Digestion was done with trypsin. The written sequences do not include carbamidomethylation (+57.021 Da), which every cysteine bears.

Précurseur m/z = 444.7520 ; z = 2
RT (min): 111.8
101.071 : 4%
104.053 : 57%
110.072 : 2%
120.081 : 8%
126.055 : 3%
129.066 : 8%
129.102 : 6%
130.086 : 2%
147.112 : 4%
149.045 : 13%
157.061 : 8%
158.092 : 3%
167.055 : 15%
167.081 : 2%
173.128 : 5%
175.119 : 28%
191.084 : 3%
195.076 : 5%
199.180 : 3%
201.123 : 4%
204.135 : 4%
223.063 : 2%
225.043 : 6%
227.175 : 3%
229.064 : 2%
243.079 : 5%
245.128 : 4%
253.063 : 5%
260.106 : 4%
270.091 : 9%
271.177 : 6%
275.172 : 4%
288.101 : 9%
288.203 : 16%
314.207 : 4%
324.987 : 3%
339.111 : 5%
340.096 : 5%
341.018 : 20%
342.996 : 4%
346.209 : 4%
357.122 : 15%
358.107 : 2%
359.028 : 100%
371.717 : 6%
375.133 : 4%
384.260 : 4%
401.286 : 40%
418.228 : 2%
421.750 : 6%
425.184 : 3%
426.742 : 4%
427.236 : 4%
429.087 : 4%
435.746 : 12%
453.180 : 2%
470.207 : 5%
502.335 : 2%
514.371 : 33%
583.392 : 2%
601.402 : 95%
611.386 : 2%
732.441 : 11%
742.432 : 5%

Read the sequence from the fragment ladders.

At charge 2+, a precursor m/z of 444.7520 gives a neutral mass of 887.489 Da.

From the C-terminus, the y series, with water plus one proton (19.018) as its origin:
y1 175.119: +156.101 = R
y2 288.203: +113.084 = L/I
y3 401.286: +113.083 = L/I
y4 514.371: +113.085 = L/I
y5 601.402: +87.031 = S
y6 732.441: +131.039 = M
Gap from the last y ion to MH+: 156.06 = Q with the terminal +27.99

From the N-terminus, the b series, with one proton (1.007) as its origin:
b1 157.061: +156.054 = Q with the terminal +27.99
b2 288.101: +131.040 = M
b3 375.133: +87.032 = S

The matched peptide is (fo)-QMSLLLR, calculated mass 887.490 Da. Note that the steps do not separate L from I.

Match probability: 90%
Assignments:
175.12  y1+
288.20  y2+
401.29  y3+
514.37  y4+
601.40  y5+
732.44  y6+
157.06  b1+
288.10  b2+
375.13  b3+
158.09  y1-NH3+
271.18  y2-NH3+
384.26  y3-NH3+
583.39  y5-H2O+
270.09  b2-H2O+
357.12  b3-H2O+
358.11  b3-NH3+
470.21  b4-H2O+
129.07  a1+
260.11  a2+
435.75  precursor-H2O++
173.13  int. SL-CO
199.18  int. LL-CO
201.12  int. SL
227.18  int. LL
314.21  int. SLL
101.07  Imm-Q
104.05  Imm-M